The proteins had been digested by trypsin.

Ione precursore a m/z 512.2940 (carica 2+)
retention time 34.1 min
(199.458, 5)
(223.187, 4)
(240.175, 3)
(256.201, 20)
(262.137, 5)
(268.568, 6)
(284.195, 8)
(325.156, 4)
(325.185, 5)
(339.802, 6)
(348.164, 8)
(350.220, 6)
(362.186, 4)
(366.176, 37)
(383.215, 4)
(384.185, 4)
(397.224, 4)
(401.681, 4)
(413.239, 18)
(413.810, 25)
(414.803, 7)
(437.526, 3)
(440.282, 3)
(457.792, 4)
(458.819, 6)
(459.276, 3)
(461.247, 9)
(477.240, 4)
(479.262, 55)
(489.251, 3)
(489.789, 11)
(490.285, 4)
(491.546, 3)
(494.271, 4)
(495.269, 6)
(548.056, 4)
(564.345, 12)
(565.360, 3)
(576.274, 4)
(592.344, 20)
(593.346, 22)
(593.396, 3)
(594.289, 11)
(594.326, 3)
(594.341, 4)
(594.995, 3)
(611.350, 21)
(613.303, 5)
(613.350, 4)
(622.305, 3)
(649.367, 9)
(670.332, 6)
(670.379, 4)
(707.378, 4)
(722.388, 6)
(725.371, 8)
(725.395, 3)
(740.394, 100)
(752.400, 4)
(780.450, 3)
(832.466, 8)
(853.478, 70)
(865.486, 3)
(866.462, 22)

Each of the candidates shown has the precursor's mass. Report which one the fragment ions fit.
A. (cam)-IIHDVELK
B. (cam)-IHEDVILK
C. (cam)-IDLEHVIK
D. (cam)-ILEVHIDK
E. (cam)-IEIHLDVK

Best fit: D

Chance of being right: 0.85
Fragment ions: 256.20 = a2, 262.14 = y2, 284.20 = b2, 325.19 = b5^2, 348.16 = internal-EVH-H2O, 350.22 = internal-VHI, 362.19 = y6-NH3^2, 366.18 = internal-EVH, 413.24 = b3, 479.26 = internal-LEVH, 494.27 = y4-H2O, 593.35 = y5-H2O, 594.33 = y5-NH3, 611.35 = y5, 649.37 = b5, 722.39 = y6-H2O, 740.39 = y6, 853.48 = y7